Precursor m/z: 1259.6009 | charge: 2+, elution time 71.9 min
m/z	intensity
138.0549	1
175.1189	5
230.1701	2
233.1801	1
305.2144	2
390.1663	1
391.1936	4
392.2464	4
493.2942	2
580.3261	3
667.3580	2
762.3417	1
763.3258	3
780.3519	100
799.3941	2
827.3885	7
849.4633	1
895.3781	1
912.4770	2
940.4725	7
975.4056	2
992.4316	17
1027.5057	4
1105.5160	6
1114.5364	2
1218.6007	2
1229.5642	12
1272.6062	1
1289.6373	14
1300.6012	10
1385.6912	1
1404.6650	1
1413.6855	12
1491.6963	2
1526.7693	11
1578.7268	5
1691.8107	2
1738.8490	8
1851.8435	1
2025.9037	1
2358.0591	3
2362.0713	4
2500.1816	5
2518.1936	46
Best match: [+304.2071]-STSSC[+57.0215]ISSDALLPDPYESER
ID confidence: 0.99
Competing matches: n/a
Chemical formula: C99[13C]7H169N25[15N]2O41S
Error: +0.3 ppm
Intensity explained: 95%
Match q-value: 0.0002
Fragment annotation: 175.1189 is y1 | 305.2144 is tag ion | 390.1663 is internal PYE | 391.1936 is y3 | 392.2464 is b1 | 493.2942 is b2 | 580.3261 is b3 | 667.3580 is b4 | 762.3417 is y6-H2O | 763.3258 is y6-NH3 | 780.3519 is y6 | 799.3941 is a5 | 827.3885 is b5 | 895.3781 is y7 | 912.4770 is a6 | 940.4725 is b6 | 975.4056 is y8-NH3 | 992.4316 is y8 | 1027.5057 is b7 | 1105.5160 is y9 | 1114.5364 is b8 | 1218.6007 is y10 | 1229.5642 is b9 | 1272.6062 is y11-NH3 | 1289.6373 is y11 | 1300.6012 is b10 | 1385.6912 is a11 | 1404.6650 is y12 | 1413.6855 is b11 | 1491.6963 is y13 | 1526.7693 is b12 | 1578.7268 is y14 | 1691.8107 is y15 | 1738.8490 is b14 | 1851.8435 is y16 | 2025.9037 is y18 | 2518.1936 is p

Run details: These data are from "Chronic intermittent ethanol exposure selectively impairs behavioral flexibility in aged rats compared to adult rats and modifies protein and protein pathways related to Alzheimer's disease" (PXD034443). The sample analysed here came from Rattus norvegicus. Conditions of this sample: material: hippocampus; time: young adult (8 weeks old at start); tmt mix: ethanol gavage and water gavage rats; fraction: 13. Proteins were cut into peptides with trypsin. Source instrument: Q Exactive HF.